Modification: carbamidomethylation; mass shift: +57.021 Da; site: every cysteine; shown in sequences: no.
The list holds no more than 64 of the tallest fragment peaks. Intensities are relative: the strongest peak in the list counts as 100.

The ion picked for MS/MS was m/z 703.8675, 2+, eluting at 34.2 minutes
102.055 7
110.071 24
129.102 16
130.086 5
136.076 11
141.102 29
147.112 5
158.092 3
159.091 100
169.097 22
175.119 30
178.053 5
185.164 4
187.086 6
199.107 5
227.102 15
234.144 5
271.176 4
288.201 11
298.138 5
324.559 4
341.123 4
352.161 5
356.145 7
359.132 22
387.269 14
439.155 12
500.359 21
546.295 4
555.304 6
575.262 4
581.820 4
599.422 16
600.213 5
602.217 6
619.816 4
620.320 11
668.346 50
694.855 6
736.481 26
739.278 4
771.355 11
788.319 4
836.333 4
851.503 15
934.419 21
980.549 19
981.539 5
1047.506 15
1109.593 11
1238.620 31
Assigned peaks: 102.055 imm(E); 110.071 imm(H); 141.102 a2; 158.092 y1-NH3; 169.097 b2; 175.119 y1; 199.107 int. PE-CO; 227.102 int. PE; 271.176 y2-NH3; 288.201 y2; 298.138 b3; 352.161 int. DHV; 356.145 int. PEE; 387.269 y3; 500.359 y4; 546.295 y9-H2O^2; 555.304 y9^2; 599.422 y5; 600.213 int. PEEED; 619.816 y10^2; 668.346 y11^2; 694.855 prec-H2O^2; 736.481 y6; 851.503 y7; 980.549 y8; 1109.593 y9; 1238.620 y10
First choice: APEEEDHVLVLR [secure, 99%]
Modified residues: none
Monoisotopic mass: 1405.7201 Da
Precursor mass error: +0.2 ppm
Cleavages seen: 11 of 11
Protein match: Protein disulfide-isomerase (P4HB, P07237)
Taxon: Homo sapiens
Cleavage: one end was not made by the enzyme

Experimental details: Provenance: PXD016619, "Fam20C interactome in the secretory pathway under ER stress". Origin (species): Homo sapiens. Conditions of this sample: strain: HepG2; material: cells; genotype: FLAG-tagged Fam20C overexpression; extract: anti-FLAG immunoprecipitation, in-gel digest. The protein sample was treated with trypsin for digestion. Data were collected with HCD fragmentation on Q Exactive.